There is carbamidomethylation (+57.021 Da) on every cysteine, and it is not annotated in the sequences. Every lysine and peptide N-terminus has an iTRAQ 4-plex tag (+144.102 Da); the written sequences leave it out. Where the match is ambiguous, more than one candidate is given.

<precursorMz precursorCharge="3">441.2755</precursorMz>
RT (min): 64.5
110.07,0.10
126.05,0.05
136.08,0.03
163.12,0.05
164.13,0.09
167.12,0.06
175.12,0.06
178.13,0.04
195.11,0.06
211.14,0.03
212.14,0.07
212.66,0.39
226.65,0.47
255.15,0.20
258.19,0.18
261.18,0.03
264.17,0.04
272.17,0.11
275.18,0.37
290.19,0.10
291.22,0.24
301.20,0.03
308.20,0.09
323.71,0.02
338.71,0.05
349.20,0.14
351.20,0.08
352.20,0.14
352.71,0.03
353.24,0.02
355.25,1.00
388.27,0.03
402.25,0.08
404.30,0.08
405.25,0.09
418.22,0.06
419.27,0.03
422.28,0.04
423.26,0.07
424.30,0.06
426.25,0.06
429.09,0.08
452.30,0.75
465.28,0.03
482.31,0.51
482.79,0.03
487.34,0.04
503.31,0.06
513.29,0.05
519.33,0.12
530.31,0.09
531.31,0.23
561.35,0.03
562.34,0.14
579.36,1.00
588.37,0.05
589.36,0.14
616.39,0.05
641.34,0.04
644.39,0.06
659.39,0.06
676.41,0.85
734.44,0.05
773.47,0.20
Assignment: LPPPPPPPLPR
Assignment confidence: confident
Formula: C62[13C]3H104N15[15N]O13
Theoretical neutral mass: 1320.8040 Da
Share of listed intensity explained: 59%
Cleavages seen: 9 of 10
Protein match: RNA-binding protein 15 (RBM15, Q96T37)
Neutral mass: 1320.805 Da
Residues whose order the peaks leave open: P8-L9
Ion assignments:
167.12: internal PP-28
175.12: y1
195.11: internal PP
211.14: internal PL
255.15: y2-17
258.19: b1
272.17: y2
290.19: y5^2+
308.20: internal PPL
338.71: y6^2+
355.25: b2
405.25: internal PPPL
424.30: a3
452.30: b3
465.28: y4-17
482.31: y4
562.34: y5-17
579.36: y5
659.39: y6-17
676.41: y6
773.47: y7

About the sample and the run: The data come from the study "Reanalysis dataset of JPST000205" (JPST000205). Organism of origin: Homo sapiens. Protein digestion was performed with trypsin. The experiment used LTQ Orbitrap Velos as its mass spectrometer.